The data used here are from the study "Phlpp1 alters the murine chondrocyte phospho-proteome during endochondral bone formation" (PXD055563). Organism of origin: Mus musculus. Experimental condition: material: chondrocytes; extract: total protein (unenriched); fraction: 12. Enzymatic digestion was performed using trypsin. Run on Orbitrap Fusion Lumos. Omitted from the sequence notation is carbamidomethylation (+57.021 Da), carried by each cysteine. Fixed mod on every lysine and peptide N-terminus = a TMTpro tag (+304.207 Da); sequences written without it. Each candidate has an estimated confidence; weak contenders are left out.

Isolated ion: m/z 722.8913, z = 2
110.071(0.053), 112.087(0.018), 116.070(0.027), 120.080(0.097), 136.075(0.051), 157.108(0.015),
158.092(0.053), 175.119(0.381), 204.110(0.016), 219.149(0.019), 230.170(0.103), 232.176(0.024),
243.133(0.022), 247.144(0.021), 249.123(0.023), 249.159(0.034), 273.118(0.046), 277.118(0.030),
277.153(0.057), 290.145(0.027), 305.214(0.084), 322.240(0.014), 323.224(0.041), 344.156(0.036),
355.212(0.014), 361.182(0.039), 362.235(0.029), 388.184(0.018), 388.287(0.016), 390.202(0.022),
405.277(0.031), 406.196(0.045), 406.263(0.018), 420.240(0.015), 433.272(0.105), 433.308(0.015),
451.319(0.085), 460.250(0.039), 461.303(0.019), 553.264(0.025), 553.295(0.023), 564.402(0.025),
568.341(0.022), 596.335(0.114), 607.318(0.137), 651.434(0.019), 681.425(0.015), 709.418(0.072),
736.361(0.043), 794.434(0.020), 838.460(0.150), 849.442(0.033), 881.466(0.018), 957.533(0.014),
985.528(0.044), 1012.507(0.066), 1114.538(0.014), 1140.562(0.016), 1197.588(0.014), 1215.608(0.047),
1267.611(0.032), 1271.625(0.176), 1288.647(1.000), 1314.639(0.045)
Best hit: QYIEFVADR
Reliability: 99%
Competing matches: none close
Modifications: only the fixed ones; Monoisotopic mass: 1443.7683 Da; Mass error: -0.2 ppm; Backbone bonds with an ion: 8 of 8; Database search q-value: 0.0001; Order taken from the database: none
What each peak is: y1 +R at 175.119, y2 +D at 290.145, y3 +A at 361.182, y4 +V at 460.250, y5 +F at 607.318, y6 +E at 736.361, y7 +I at 849.442, y8 +Y at 1012.507, b1 +Q at 433.272, b2 +Y at 596.335, b3 +I at 709.418, b4 +E at 838.460, b5 +F at 985.528, y1-H2O at 157.108, y1-NH3 at 158.092, y2-NH3 at 273.118, y3-NH3 at 344.156, a1 at 405.277, a2 at 568.341, a3 at 681.425, a5 at 957.533, internal FV-CO at 219.149, internal IE at 243.133, internal FV at 247.144, internal EF-CO at 249.123, internal YI-CO at 249.159, internal EF at 277.118, internal YI at 277.153, internal YIE-H2O at 388.184, internal IEF at 390.202, internal YIE at 406.196, internal YIEF at 553.264, R-NH3 immonium at 112.087, F immonium at 120.080, Y immonium at 136.075, intact tag at 305.214